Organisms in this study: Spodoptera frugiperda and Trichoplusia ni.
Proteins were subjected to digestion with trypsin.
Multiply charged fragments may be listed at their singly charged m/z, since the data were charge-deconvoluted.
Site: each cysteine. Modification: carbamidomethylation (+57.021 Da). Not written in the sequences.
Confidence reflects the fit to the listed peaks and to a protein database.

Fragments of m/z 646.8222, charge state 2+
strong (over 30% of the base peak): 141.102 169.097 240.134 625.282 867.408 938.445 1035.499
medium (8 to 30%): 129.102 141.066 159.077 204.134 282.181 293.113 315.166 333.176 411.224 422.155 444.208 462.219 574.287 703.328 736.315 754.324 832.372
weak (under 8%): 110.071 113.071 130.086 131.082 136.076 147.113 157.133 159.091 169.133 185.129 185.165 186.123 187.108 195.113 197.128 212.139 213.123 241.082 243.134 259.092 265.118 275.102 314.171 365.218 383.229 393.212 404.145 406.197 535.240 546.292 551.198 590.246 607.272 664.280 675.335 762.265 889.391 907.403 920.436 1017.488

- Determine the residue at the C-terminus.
  Lysine, K.

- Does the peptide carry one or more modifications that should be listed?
  The answer is no.

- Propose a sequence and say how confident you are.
  GTVPALEYEEGK
P(correct): 0.99

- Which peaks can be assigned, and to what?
  129.10 (y1-H2O), 130.09 (y1-NH3), 131.08 (a2), 136.08 (immonium Y), 141.07 (b2-H2O), 141.10 (internal-PA-CO), 147.11 (y1), 157.13 (internal-AL-CO), 159.08 (b2), 169.10 (internal-PA), 169.13 (internal-VP-CO), 185.13 (internal-AL), 186.12 (y2-H2O), 187.11 (y2-NH3), 197.13 (internal-VP), 204.13 (y2), 240.13 (b3-H2O), 241.08 (internal-EE-H2O), 243.13 (internal-LE), 259.09 (internal-EE), 265.12 (internal-EY-CO), 275.10 (internal-EY-H2O), 282.18 (internal-PAL), 293.11 (internal-EY), 314.17 (internal-ALE), 315.17 (y3-H2O), 333.18 (y3), 404.15 (internal-EYE-H2O), 406.20 (internal-LEY), 411.22 (internal-PALE), 422.16 (internal-EYE), 444.21 (y4-H2O), 462.22 (y4), 535.24 (internal-LEYE), 551.20 (internal-EYEE), 574.29 (internal-PALEY), 607.27 (y5-H2O), 625.28 (y5), 703.33 (internal-PALEYE), 736.32 (y6-H2O), 754.32 (y6), 867.41 (y7), 920.44 (y8-H2O), 938.45 (y8), 1017.49 (y9-H2O), 1035.50 (y9)